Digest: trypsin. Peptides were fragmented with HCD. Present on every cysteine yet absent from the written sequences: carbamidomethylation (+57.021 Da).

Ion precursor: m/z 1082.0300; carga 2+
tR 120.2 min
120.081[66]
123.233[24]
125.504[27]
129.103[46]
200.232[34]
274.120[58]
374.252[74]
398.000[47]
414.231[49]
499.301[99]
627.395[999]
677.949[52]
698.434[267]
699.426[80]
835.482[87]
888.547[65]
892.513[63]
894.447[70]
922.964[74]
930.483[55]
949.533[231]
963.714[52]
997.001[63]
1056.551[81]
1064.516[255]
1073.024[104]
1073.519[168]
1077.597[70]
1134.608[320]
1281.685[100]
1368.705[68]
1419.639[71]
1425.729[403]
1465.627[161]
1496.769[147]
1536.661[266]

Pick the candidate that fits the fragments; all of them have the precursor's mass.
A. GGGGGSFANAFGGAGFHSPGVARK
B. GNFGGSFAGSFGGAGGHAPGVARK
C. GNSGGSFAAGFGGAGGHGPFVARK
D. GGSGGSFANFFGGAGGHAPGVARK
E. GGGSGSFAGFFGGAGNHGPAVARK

B, peptide GNFGGSFAGSFGGAGGHAPGVARK. b and y ion matches: 3 for A, 16 for B, 1 for C, 11 for D and 7 for E.

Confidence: secure, 99%
Fragment annotation: y6 = 627.395 | y16 = 1425.729 | y13 = 1134.608 | y7 = 698.434 | b18 = 1536.661 | y10 = 949.533 | parent-NH3 2+ = 1073.519 | b17 = 1465.627 | y17 = 1496.769 | parent-H2O 2+ = 1073.024 | y14 = 1281.685 | y8 = 835.482 | y3 = 374.252 | y21 2+ = 922.964 | y12 = 1077.597 | y20 2+ = 894.447 | y15 = 1368.705 | F immonium = 120.081 | y9 = 892.513 | y1-H2O = 129.103